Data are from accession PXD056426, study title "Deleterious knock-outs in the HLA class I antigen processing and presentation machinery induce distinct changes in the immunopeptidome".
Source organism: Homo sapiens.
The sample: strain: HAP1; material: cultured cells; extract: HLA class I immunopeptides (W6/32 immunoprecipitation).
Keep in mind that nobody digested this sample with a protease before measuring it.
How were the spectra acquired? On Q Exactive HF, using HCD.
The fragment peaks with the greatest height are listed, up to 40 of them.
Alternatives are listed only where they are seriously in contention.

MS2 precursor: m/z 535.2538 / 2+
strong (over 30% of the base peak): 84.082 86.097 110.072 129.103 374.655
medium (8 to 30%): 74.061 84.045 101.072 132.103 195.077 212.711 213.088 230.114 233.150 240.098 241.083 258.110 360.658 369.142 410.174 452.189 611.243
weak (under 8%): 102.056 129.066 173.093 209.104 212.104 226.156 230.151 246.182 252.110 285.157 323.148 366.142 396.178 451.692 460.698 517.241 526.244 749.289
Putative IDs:
- QEQENHATL (fairly confident, 90%)
PTMs: none
Chemical formula: C43H68N14O18
Cleavages seen: 3 of 8
Source protein: Protein SHQ1 homolog (SHQ1, Q6PI26)
Residues: 234-242
Precursor neutral mass: 1068.493 Da
Order not shown by the fragments: Q1-E2, Q3-A7
Peak labels: 74.061 T immonium, 84.045 E-18 immonium, 86.097 L/I immonium, 101.072 a1, 102.056 E immonium, 110.072 H immonium, 132.103 y1, 173.093 internal-AT, 209.104 internal-HA, 230.114 a2, 233.150 y2, 240.098 b2-18, 241.083 b2-17, 252.110 internal-NH, 258.110 b2, 323.148 internal-NHA, 369.142 b3-17, 374.655 b6-18^2, 410.174 b7-18^2, 452.189 internal-ENHA, 460.698 b8-18^2, 526.244 precursor-18^2, 611.243 b5-18, 749.289 b6-17